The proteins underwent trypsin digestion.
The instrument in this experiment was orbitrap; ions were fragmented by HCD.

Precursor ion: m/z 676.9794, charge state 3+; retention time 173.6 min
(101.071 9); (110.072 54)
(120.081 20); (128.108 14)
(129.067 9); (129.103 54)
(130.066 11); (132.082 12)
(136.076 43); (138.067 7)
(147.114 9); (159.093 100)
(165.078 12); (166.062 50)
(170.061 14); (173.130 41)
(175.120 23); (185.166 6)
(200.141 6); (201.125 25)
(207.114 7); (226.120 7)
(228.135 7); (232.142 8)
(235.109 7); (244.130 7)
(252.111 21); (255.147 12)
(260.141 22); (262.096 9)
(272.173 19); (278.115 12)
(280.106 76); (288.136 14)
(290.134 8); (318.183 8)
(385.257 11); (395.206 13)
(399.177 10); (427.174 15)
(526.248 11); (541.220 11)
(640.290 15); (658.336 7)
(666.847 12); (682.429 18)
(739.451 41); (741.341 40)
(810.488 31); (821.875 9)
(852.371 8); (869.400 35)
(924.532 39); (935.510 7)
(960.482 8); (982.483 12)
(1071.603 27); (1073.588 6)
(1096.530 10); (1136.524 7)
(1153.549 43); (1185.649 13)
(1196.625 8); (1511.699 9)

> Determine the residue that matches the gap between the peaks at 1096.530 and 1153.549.
The distance between the peaks is 57.019, which fits the residue mass of glycine (G), 57.021.

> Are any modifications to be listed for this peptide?
The answer is no.

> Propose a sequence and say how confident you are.
VTWMDDKGNIQTNMGYR 0.99

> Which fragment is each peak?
{"Imm-W": 159.09, "Imm-Y": 136.08, "y10": 1153.55, "a2": 173.13, "y6": 741.34, "y7": 869.40, "b2": 201.13, "y1": 175.12, "y5": 640.29, "y3": 395.21, "y8": 982.48, "y4": 526.25, "y9": 1096.53, "y13": 1511.70, "Imm-Q": 101.07, "y14++": 821.88, "y7-NH3": 852.37, "y10-NH3": 1136.52}

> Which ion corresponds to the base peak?
Identity of m/z 159.093: Imm-W - the immonium ion of tryptophan.

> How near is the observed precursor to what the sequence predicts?
With a calculated m/z of 676.9804, the error comes to -1.5 ppm.

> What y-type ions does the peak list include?
y1, y3, y4, y5, y6, y7, y8, y9, y10, y13 and y14.